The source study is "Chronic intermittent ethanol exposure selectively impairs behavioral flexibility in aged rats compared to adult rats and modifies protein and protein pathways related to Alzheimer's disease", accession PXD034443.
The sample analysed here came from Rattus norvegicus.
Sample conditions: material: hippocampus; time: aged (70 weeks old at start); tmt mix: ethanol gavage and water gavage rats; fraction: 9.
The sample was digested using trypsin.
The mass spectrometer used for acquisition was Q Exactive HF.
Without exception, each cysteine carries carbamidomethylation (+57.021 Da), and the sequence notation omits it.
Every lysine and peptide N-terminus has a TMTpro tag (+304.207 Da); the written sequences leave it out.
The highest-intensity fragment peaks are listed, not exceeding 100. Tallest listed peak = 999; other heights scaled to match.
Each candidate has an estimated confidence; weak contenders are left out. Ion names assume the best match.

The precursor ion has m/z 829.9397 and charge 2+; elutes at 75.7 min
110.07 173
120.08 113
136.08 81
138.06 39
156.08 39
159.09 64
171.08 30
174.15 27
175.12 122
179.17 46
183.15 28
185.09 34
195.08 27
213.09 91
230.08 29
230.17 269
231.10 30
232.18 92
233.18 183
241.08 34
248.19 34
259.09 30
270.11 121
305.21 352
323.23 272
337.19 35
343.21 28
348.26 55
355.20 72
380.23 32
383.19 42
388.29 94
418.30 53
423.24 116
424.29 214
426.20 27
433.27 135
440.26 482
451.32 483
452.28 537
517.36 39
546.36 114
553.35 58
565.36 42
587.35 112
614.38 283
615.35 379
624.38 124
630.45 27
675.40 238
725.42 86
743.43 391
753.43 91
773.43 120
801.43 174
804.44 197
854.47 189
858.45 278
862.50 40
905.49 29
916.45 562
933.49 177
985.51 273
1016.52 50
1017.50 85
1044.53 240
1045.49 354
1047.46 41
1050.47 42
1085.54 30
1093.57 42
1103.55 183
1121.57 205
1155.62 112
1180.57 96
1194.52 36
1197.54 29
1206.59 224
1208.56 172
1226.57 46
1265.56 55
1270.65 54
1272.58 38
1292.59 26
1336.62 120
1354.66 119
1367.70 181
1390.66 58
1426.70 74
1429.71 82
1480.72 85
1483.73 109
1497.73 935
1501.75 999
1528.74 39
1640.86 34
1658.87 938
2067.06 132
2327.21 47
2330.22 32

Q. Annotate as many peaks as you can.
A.
imm F 120.08
imm Y 136.08
imm W 159.09
intact tag 305.21
a1 424.29
y1 451.32
b1 452.28
a2 587.35
y2 614.38
b2 615.35
y3-H2O 725.42
y3 743.43
a3 773.43
b3 801.43
y4 858.45
b4 916.45
a5 1017.50
y5 1044.53
b5 1045.49
a6 1180.57
b6 1208.56
parent 1658.87

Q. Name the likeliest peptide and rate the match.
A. FYWDEYK
Estimated confidence: 0.99
Probable second peptide in the scan: QLEEETSPDGIMTEALPPAR/3 at m/z 830.09, with y1 175.12, y3 343.21, y4 440.26, b2 546.36, y5 553.35, y6 624.38, b3 675.40, y7 753.43, b4 804.44, y8 854.47, b5 933.49, y9 985.51, b7 1121.57, y11 1155.62, y12 1270.65, y13 1367.70, b10 1390.66